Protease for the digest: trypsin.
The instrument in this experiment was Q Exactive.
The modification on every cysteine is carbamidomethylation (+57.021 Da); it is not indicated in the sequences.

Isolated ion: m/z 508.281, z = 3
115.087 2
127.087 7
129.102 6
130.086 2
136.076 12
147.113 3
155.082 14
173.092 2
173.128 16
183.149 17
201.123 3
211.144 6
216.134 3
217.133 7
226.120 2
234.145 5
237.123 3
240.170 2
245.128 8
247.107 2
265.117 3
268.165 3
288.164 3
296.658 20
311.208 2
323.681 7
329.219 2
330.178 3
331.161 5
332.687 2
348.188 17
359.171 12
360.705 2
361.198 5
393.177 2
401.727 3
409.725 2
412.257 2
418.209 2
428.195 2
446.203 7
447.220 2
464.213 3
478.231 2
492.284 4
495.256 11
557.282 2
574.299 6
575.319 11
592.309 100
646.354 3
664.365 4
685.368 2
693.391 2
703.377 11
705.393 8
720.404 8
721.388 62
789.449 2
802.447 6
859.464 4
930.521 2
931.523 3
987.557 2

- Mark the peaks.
  m/z 147.113: y1
m/z 234.145: y2
m/z 348.188: y3
m/z 495.256: y4
m/z 592.309: y5
m/z 296.658: y5++
m/z 705.393: y6
m/z 802.447: y7
m/z 401.727: y7++
m/z 859.464: y8
m/z 216.134: b2
m/z 329.219: b3
m/z 492.284: b4
m/z 664.365: b6
m/z 332.687: b6++
m/z 721.388: b7
m/z 361.198: b7++
m/z 409.725: b8++
m/z 931.523: b9
m/z 129.102: y1-H2O
m/z 130.086: y1-NH3
m/z 330.178: y3-H2O
m/z 331.161: y3-NH3
m/z 478.231: y4-NH3
m/z 574.299: y5-H2O
m/z 311.208: b3-H2O
m/z 575.319: b5-H2O
m/z 288.164: b5-H2O++
m/z 646.354: b6-H2O
m/z 323.681: b6-H2O++
m/z 703.377: b7-H2O
m/z 693.391: a7
m/z 127.087: internal GP-CO
m/z 155.082: internal GP
m/z 173.092: internal TA
m/z 173.128: internal SL-CO
m/z 183.149: internal PL-CO
m/z 201.123: internal SL
m/z 211.144: internal PL
m/z 217.133: internal PF-CO
m/z 226.120: internal AGP
m/z 237.123: internal YT-CO
m/z 245.128: internal PF
m/z 247.107: internal YT-H2O
m/z 265.117: internal YT
m/z 268.165: internal GPL
m/z 359.171: internal PFN
m/z 393.177: internal YTAG
m/z 446.203: internal PFNS
m/z 136.076: Y immonium

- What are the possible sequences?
  #1 KSLYTAGPLPFNSK	99%

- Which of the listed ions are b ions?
  b2, b3, b4, b6, b7, b8 and b9.